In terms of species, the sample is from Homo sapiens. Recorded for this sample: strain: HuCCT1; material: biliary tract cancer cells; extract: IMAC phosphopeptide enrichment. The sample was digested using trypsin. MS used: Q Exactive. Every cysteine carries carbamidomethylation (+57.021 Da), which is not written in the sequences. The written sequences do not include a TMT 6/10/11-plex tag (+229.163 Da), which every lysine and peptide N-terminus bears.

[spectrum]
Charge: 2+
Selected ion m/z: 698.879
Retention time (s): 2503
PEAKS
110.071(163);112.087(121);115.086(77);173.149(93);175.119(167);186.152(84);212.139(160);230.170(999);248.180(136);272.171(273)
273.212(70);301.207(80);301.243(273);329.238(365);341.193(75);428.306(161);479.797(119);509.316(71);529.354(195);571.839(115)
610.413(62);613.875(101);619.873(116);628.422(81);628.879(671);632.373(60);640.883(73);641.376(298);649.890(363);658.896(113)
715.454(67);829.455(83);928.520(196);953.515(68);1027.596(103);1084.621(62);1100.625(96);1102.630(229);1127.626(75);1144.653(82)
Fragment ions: 112.087 Imm-R-17; 175.119 y1; 230.170 tag ion; 272.171 y2; 301.243 a1; 329.238 b1; 341.193 y3-98; 428.306 b2; 479.797 b7(2+); 529.354 b3; 610.413 b4-18; 628.422 b4; 649.890 parent-98(2+); 715.454 b5
Assignment: VVTVSSRS(ph)PR (confidence 98%)
Mods: phosphorylation on S8 | Molecular formula: C53[13C]4H103N17[15N]O20P | Monoisotopic mass: 1395.7438 Da | Bond coverage: 8 of 9 | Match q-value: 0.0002 | Neutral mass: 1395.743 Da | Order not shown by the fragments: S6-R7